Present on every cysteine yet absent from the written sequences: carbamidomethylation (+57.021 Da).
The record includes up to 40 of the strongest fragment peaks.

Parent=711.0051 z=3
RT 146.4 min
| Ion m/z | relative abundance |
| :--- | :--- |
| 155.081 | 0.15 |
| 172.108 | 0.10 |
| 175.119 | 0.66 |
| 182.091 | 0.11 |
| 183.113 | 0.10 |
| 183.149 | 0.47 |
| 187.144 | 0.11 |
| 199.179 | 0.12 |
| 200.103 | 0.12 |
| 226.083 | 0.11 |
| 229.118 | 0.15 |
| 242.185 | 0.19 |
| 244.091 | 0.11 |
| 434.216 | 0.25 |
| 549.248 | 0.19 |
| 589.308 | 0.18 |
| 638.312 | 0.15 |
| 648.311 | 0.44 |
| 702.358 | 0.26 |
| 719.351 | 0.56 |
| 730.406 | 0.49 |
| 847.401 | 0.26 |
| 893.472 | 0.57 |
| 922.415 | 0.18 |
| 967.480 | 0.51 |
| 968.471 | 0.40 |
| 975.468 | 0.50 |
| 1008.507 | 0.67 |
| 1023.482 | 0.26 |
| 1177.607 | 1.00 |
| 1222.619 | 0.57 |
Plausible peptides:
#1 VNGDDISLNEVQQAVDMQR (90%)
Mods: none
Molecular formula: C86H143N27O34S
Precursor mass error: -3.6 ppm
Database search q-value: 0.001
Taxon: Pseudomonas aeruginosa
Measured neutral mass: 2129.993 Da
Residues the ladder does not order: V1-V11, M17-Q18
Fragment annotation: 175.119 [y_1] | 434.216 [y_3] | 549.248 [y_4] | 648.311 [y_5] | 719.351 [y_6] | 847.401 [y_7] | 922.415 [y_16-NH3++] | 975.468 [y_8]

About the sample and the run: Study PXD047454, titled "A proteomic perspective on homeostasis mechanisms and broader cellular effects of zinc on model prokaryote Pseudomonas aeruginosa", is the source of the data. The biological material was derived from Pseudomonas aeruginosa PAO1. enzyme=trypsin. What were the spectra measured on? Q Exactive.